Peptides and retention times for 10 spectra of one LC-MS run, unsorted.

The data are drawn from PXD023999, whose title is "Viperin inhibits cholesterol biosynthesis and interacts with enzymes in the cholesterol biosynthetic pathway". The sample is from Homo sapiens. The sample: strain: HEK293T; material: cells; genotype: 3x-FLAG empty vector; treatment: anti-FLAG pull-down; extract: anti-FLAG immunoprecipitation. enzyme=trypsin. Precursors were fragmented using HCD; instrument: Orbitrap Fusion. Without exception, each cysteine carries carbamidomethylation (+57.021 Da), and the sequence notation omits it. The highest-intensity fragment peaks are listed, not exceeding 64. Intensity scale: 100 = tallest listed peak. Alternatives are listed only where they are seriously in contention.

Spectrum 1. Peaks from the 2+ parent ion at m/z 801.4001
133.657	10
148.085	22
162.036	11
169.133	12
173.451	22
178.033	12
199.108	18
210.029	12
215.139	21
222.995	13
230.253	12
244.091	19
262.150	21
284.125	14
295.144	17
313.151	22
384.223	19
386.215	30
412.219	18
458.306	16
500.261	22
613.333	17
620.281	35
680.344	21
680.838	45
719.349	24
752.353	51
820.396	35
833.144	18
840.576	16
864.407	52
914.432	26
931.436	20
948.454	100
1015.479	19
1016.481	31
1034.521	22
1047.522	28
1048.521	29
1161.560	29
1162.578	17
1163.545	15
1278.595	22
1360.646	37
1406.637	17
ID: LEPTNVQTVTCSPR
Assignment confidence: firm
Peaks accounted for:
133.657	10	unknown
148.085	22	unknown
162.036	11	unknown
169.133	12	unknown
173.451	22	unknown
178.033	12	unknown
199.108	18	unknown
210.029	12	unknown
215.139	21	a2
222.995	13	unknown
230.253	12	unknown
244.091	19	unknown
262.150	21	unknown
284.125	14	unknown
295.144	17	unknown
313.151	22	int(PTN)
384.223	19	unknown
386.215	30	unknown
412.219	18	int(PTNV)
458.306	16	unknown
500.261	22	unknown
613.333	17	unknown
620.281	35	y5
680.344	21	unknown
680.838	45	unknown
719.349	24	y6
752.353	51	unknown
820.396	35	y7
833.144	18	unknown
840.576	16	unknown
864.407	52	unknown
914.432	26	unknown
931.436	20	y8-NH3
948.454	100	y8
1015.479	19	unknown
1016.481	31	unknown
1034.521	22	unknown
1047.522	28	y9
1048.521	29	y9+i
1161.560	29	y10
1162.578	17	unknown
1163.545	15	unknown
1278.595	22	unknown
1360.646	37	unknown
1406.637	17	unknown
RT: 65.6 min

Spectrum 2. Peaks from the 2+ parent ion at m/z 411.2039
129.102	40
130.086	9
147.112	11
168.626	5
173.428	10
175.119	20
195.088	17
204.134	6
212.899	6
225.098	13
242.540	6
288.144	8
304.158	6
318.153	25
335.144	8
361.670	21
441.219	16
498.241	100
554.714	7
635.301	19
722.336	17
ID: VSHGHER
Assignment confidence: firm
Peaks accounted for:
129.102	40	unknown
130.086	9	unknown
147.112	11	unknown
168.626	5	unknown
173.428	10	unknown
175.119	20	y1
195.088	17	int(HG)
204.134	6	unknown
212.899	6	unknown
225.098	13	int(SH)
242.540	6	unknown
288.144	8	unknown
304.158	6	y2
318.153	25	y5^2
335.144	8	unknown
361.670	21	y6^2
441.219	16	y3
498.241	100	y4
554.714	7	unknown
635.301	19	y5
722.336	17	y6
RT: 22.1 min

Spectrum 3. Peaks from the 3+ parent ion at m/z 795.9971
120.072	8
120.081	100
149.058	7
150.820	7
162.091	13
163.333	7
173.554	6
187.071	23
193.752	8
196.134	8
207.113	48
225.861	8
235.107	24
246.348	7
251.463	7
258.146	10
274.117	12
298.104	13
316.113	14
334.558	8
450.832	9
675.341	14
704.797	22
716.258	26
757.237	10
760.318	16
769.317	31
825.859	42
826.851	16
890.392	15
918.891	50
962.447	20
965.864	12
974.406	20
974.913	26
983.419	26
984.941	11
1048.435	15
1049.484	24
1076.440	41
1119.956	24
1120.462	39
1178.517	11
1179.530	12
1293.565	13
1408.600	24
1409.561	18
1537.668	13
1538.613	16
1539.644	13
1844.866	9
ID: FSGEEGEIEDDESGTENREEK
Assignment confidence: firm
Peaks accounted for:
120.072	8	unknown
120.081	100	Imm-F
149.058	7	unknown
150.820	7	unknown
162.091	13	unknown
163.333	7	unknown
173.554	6	unknown
187.071	23	int(GE)
193.752	8	unknown
196.134	8	unknown
207.113	48	a2
225.861	8	unknown
235.107	24	b2
246.348	7	unknown
251.463	7	unknown
258.146	10	y2-H2O
274.117	12	b3-H2O
298.104	13	int(GEE-H2O)
316.113	14	int(GEE)
334.558	8	unknown
450.832	9	unknown
675.341	14	y5
704.797	22	y12^2
716.258	26	unknown
757.237	10	unknown
760.318	16	y13-H2O^2
769.317	31	y13^2
825.859	42	y14^2
826.851	16	unknown
890.392	15	y15^2
918.891	50	y16^2
962.447	20	y8
965.864	12	unknown
974.406	20	y17-H2O^2
974.913	26	y17-NH3^2
983.419	26	y17^2
984.941	11	unknown
1048.435	15	unknown
1049.484	24	y9
1076.440	41	y19^2
1119.956	24	y20^2
1120.462	39	b20^2
1178.517	11	y10
1179.530	12	y10+i
1293.565	13	y11
1408.600	24	y12
1409.561	18	unknown
1537.668	13	unknown
1538.613	16	unknown
1539.644	13	unknown
1844.866	9	unknown
RT: 55.5 min

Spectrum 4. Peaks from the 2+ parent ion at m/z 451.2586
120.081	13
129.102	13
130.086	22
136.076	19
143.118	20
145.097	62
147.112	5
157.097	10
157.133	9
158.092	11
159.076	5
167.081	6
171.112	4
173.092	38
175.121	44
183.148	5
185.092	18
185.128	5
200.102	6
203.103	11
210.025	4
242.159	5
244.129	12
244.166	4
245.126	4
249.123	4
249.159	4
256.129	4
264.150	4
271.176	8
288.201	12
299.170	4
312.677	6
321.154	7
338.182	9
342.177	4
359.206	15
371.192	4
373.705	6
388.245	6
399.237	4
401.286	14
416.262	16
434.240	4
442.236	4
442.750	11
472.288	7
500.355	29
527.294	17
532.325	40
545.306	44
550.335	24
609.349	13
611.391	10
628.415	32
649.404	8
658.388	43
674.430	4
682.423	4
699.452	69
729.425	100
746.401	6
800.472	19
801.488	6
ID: TAALEQLR
Assignment confidence: firm
Peaks accounted for:
120.081	13	unknown
129.102	13	unknown
130.086	22	unknown
136.076	19	unknown
143.118	20	unknown
145.097	62	a2
147.112	5	unknown
157.097	10	unknown
157.133	9	int(AL-CO)
158.092	11	y1-NH3
159.076	5	unknown
167.081	6	unknown
171.112	4	unknown
173.092	38	b2
175.121	44	y1
183.148	5	unknown
185.092	18	unknown
185.128	5	int(AL)
200.102	6	unknown
203.103	11	unknown
210.025	4	unknown
242.159	5	unknown
244.129	12	b3
244.166	4	unknown
245.126	4	unknown
249.123	4	unknown
249.159	4	unknown
256.129	4	unknown
264.150	4	y4-H2O^2
271.176	8	y2-NH3
288.201	12	y2
299.170	4	unknown
312.677	6	unknown
321.154	7	unknown
338.182	9	unknown
342.177	4	unknown
359.206	15	unknown
371.192	4	int(LEQ)
373.705	6	unknown
388.245	6	unknown
399.237	4	y3-NH3
401.286	14	unknown
416.262	16	y3
434.240	4	unknown
442.236	4	unknown
442.750	11	precursor-NH3^2
472.288	7	unknown
500.355	29	unknown
527.294	17	y4-H2O
532.325	40	unknown
545.306	44	y4
550.335	24	unknown
609.349	13	unknown
611.391	10	unknown
628.415	32	unknown
649.404	8	unknown
658.388	43	y5
674.430	4	unknown
682.423	4	unknown
699.452	69	unknown
729.425	100	y6
746.401	6	unknown
800.472	19	unknown
801.488	6	unknown
Likely interfering peptide: TTAQVLIR [z=2] - b2 203.103, y3 401.286, y4 500.355, y5 628.415, y6 699.452
RT: 56.6 min

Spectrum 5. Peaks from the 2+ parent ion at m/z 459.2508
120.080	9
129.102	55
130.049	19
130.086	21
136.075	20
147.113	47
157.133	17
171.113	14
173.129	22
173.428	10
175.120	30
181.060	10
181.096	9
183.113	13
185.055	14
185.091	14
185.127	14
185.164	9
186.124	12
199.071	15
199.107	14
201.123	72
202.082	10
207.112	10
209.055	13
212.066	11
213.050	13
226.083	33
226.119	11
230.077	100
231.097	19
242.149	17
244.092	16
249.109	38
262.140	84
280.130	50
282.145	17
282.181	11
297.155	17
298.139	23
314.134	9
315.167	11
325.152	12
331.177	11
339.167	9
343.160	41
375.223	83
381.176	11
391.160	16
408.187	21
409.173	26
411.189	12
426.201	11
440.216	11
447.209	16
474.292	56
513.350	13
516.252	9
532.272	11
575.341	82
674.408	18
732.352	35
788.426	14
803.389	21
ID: ENVTVLDK
Assignment confidence: firm
Peaks accounted for:
120.080	9	unknown
129.102	55	y1-H2O
130.049	19	unknown
130.086	21	y1-NH3
136.075	20	unknown
147.113	47	y1
157.133	17	unknown
171.113	14	unknown
173.129	22	unknown
173.428	10	unknown
175.120	30	unknown
181.060	10	unknown
181.096	9	unknown
183.113	13	unknown
185.055	14	unknown
185.091	14	unknown
185.127	14	unknown
185.164	9	unknown
186.124	12	unknown
199.071	15	unknown
199.107	14	unknown
201.123	72	unknown
202.082	10	unknown
207.112	10	unknown
209.055	13	unknown
212.066	11	unknown
213.050	13	unknown
226.083	33	b2-H2O
226.119	11	unknown
230.077	100	unknown
231.097	19	unknown
242.149	17	unknown
244.092	16	b2
249.109	38	unknown
262.140	84	y2
280.130	50	unknown
282.145	17	unknown
282.181	11	unknown
297.155	17	unknown
298.139	23	unknown
314.134	9	unknown
315.167	11	a3
325.152	12	b3-H2O
331.177	11	unknown
339.167	9	unknown
343.160	41	b3
375.223	83	y3
381.176	11	unknown
391.160	16	unknown
408.187	21	unknown
409.173	26	unknown
411.189	12	unknown
426.201	11	b4-H2O
440.216	11	unknown
447.209	16	unknown
474.292	56	y4
513.350	13	unknown
516.252	9	unknown
532.272	11	unknown
575.341	82	y5
674.408	18	y6
732.352	35	unknown
788.426	14	unknown
803.389	21	unknown
RT: 52.8 min

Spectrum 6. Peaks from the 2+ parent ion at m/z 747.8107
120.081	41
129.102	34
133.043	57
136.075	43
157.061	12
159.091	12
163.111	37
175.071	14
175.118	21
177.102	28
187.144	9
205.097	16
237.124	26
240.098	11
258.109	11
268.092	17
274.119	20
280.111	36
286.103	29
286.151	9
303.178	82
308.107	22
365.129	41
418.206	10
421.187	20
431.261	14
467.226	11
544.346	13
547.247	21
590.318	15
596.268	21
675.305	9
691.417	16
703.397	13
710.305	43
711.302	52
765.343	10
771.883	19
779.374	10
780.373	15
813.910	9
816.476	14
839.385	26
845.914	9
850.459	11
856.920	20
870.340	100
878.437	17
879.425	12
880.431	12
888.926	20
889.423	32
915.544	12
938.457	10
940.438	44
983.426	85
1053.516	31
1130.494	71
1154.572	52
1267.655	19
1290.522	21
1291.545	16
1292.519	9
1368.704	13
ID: GFCFLCYEDQR
Assignment confidence: firm
Peaks accounted for:
120.081	41	Imm-F
129.102	34	unknown
133.043	57	Imm-C(cam)
136.075	43	Imm-Y
157.061	12	unknown
159.091	12	unknown
163.111	37	unknown
175.071	14	unknown
175.118	21	y1
177.102	28	a2
187.144	9	unknown
205.097	16	b2
237.124	26	unknown
240.098	11	unknown
258.109	11	unknown
268.092	17	unknown
274.119	20	unknown
280.111	36	unknown
286.103	29	unknown
286.151	9	y2-NH3
303.178	82	y2
308.107	22	unknown
365.129	41	b3
418.206	10	y3
421.187	20	int(CFL)
431.261	14	unknown
467.226	11	unknown
544.346	13	unknown
547.247	21	y4
590.318	15	unknown
596.268	21	unknown
675.305	9	unknown
691.417	16	unknown
703.397	13	unknown
710.305	43	y5
711.302	52	unknown
765.343	10	unknown
771.883	19	unknown
779.374	10	unknown
780.373	15	unknown
813.910	9	unknown
816.476	14	unknown
839.385	26	unknown
845.914	9	unknown
850.459	11	unknown
856.920	20	unknown
870.340	100	y6
878.437	17	unknown
879.425	12	unknown
880.431	12	unknown
888.926	20	unknown
889.423	32	unknown
915.544	12	unknown
938.457	10	unknown
940.438	44	unknown
983.426	85	y7
1053.516	31	unknown
1130.494	71	y8
1154.572	52	unknown
1267.655	19	unknown
1290.522	21	y9
1291.545	16	unknown
1292.519	9	unknown
1368.704	13	unknown
RT: 112.4 min

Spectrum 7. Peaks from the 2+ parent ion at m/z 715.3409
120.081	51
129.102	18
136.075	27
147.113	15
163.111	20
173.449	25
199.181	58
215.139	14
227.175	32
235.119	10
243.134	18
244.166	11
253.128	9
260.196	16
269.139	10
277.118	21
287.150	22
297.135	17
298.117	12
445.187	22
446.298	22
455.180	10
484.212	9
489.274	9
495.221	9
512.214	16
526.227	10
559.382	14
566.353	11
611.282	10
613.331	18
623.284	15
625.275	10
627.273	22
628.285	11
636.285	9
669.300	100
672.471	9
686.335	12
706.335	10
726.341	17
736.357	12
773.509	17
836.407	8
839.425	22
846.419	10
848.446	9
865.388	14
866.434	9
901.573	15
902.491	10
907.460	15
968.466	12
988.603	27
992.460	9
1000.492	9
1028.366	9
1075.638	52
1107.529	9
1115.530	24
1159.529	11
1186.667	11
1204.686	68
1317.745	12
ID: QWFELVTASDHP
Assignment confidence: firm
Peaks accounted for:
120.081	51	Imm-F
129.102	18	unknown
136.075	27	unknown
147.113	15	unknown
163.111	20	unknown
173.449	25	unknown
199.181	58	unknown
215.139	14	unknown
227.175	32	unknown
235.119	10	y2-H2O
243.134	18	unknown
244.166	11	unknown
253.128	9	y2
260.196	16	unknown
269.139	10	unknown
277.118	21	unknown
287.150	22	a2
297.135	17	b2-H2O
298.117	12	b2-NH3
445.187	22	b3-NH3
446.298	22	unknown
455.180	10	y4
484.212	9	unknown
489.274	9	unknown
495.221	9	unknown
512.214	16	unknown
526.227	10	y5
559.382	14	unknown
566.353	11	unknown
611.282	10	unknown
613.331	18	unknown
623.284	15	unknown
625.275	10	unknown
627.273	22	y6
628.285	11	unknown
636.285	9	unknown
669.300	100	unknown
672.471	9	unknown
686.335	12	b5-H2O
706.335	10	precursor-H2O^2
726.341	17	y7
736.357	12	unknown
773.509	17	unknown
836.407	8	unknown
839.425	22	y8
846.419	10	unknown
848.446	9	unknown
865.388	14	unknown
866.434	9	unknown
901.573	15	unknown
902.491	10	unknown
907.460	15	unknown
968.466	12	y9
988.603	27	unknown
992.460	9	unknown
1000.492	9	unknown
1028.366	9	unknown
1075.638	52	unknown
1107.529	9	unknown
1115.530	24	y10
1159.529	11	b10-H2O
1186.667	11	unknown
1204.686	68	unknown
1317.745	12	unknown
RT: 126.4 min

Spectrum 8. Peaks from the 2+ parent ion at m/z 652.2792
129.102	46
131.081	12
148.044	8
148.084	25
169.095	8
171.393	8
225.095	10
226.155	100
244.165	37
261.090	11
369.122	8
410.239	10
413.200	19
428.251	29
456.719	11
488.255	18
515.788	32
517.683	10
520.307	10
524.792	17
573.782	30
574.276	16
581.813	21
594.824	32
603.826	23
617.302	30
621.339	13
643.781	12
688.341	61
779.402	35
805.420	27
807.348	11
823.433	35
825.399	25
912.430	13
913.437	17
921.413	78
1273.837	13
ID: EMMSHAEGQQR
Assignment confidence: firm
Peaks accounted for:
129.102	46	unknown
131.081	12	unknown
148.044	8	unknown
148.084	25	unknown
169.095	8	unknown
171.393	8	unknown
225.095	10	unknown
226.155	100	unknown
244.165	37	unknown
261.090	11	b2
369.122	8	unknown
410.239	10	unknown
413.200	19	y7^2
428.251	29	unknown
456.719	11	y8^2
488.255	18	y4
515.788	32	unknown
517.683	10	unknown
520.307	10	unknown
524.792	17	unknown
573.782	30	unknown
574.276	16	unknown
581.813	21	unknown
594.824	32	unknown
603.826	23	unknown
617.302	30	y5
621.339	13	unknown
643.781	12	unknown
688.341	61	y6
779.402	35	unknown
805.420	27	unknown
807.348	11	unknown
823.433	35	unknown
825.399	25	y7
912.430	13	y8
913.437	17	unknown
921.413	78	unknown
1273.837	13	unknown
RT: 31.5 min

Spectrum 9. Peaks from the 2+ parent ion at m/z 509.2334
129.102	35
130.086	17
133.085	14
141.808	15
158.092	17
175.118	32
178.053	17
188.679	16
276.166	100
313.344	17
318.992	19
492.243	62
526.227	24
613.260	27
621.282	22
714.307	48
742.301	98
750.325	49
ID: [-17.0265]-QREESETR
Assignment confidence: firm
Peaks accounted for:
129.102	35	unknown
130.086	17	unknown
133.085	14	unknown
141.808	15	unknown
158.092	17	y1-NH3
175.118	32	y1
178.053	17	unknown
188.679	16	unknown
276.166	100	y2
313.344	17	unknown
318.992	19	unknown
492.243	62	y4
526.227	24	b4
613.260	27	b5
621.282	22	y5
714.307	48	a6
742.301	98	b6
750.325	49	y6
RT: 26.5 min

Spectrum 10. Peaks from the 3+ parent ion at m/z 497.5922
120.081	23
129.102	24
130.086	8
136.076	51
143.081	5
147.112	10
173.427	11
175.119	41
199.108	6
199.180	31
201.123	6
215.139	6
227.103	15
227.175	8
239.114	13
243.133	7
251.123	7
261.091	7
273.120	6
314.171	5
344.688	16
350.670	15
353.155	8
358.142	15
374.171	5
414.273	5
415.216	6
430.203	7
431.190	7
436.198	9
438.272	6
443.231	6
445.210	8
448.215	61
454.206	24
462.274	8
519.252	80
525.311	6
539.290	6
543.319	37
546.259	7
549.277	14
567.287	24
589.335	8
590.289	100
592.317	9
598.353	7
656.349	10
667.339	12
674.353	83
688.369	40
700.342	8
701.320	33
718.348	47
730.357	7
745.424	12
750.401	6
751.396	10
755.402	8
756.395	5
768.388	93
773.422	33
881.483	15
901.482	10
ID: KTALEMVQAAGTDR
Assignment confidence: firm
Peaks accounted for:
120.081	23	unknown
129.102	24	unknown
130.086	8	unknown
136.076	51	unknown
143.081	5	int(AA)
147.112	10	unknown
173.427	11	unknown
175.119	41	y1
199.108	6	unknown
199.180	31	unknown
201.123	6	unknown
215.139	6	int(LE-CO)
227.103	15	unknown
227.175	8	unknown
239.114	13	unknown
243.133	7	int(LE)
251.123	7	y5-H2O^2
261.091	7	int(EM)
273.120	6	y2-NH3
314.171	5	int(ALE)
344.688	16	unknown
350.670	15	y7-H2O^2
353.155	8	unknown
358.142	15	unknown
374.171	5	y3-NH3
414.273	5	b4
415.216	6	int(TALE)
430.203	7	y4-H2O
431.190	7	y4-NH3
436.198	9	unknown
438.272	6	unknown
443.231	6	unknown
445.210	8	int(ALEM)
448.215	61	y4
454.206	24	unknown
462.274	8	unknown
519.252	80	y5
525.311	6	unknown
539.290	6	unknown
543.319	37	b5
546.259	7	unknown
549.277	14	unknown
567.287	24	unknown
589.335	8	unknown
590.289	100	y6
592.317	9	unknown
598.353	7	unknown
656.349	10	b6-H2O
667.339	12	unknown
674.353	83	b6
688.369	40	unknown
700.342	8	y7-H2O
701.320	33	y7-NH3
718.348	47	y7
730.357	7	unknown
745.424	12	a7
750.401	6	unknown
751.396	10	unknown
755.402	8	unknown
756.395	5	b7-NH3
768.388	93	unknown
773.422	33	b7
881.483	15	unknown
901.482	10	b8
RT: 71.6 min